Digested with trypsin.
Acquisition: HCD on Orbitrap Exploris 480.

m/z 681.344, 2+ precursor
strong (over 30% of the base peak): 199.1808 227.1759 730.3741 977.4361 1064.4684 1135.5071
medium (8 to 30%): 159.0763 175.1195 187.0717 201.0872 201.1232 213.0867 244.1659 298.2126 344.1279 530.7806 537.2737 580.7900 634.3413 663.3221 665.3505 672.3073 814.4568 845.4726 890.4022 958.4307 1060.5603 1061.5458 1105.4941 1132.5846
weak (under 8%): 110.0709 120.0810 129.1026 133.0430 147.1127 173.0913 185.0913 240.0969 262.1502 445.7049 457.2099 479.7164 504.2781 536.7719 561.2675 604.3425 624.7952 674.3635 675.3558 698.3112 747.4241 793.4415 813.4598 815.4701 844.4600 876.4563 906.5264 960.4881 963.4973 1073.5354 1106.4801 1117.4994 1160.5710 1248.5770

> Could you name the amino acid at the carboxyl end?
Residue: arginine (R).

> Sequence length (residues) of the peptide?
Residue count: 12.

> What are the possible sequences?
LLASSC(+57.02)PEELSR [confident]

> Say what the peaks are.
133.0430 is immonium C(cam), 159.0763 is internal-AS, 175.1195 is y1, 199.1808 is a2, 201.1232 is internal-LS, 227.1759 is b2, 262.1502 is y2, 298.2126 is b3, 445.7049 is y7 2+, 504.2781 is y4, 624.7952 is y11 2+, 730.3741 is y6, 890.4022 is y7, 977.4361 is y8, 1064.4684 is y9, 1117.4994 is y10-H2O, 1135.5071 is y10, 1248.5770 is y11

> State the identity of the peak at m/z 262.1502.
At m/z 262.1502: y2, corresponding to the last 2 residues (SR), charge 1+.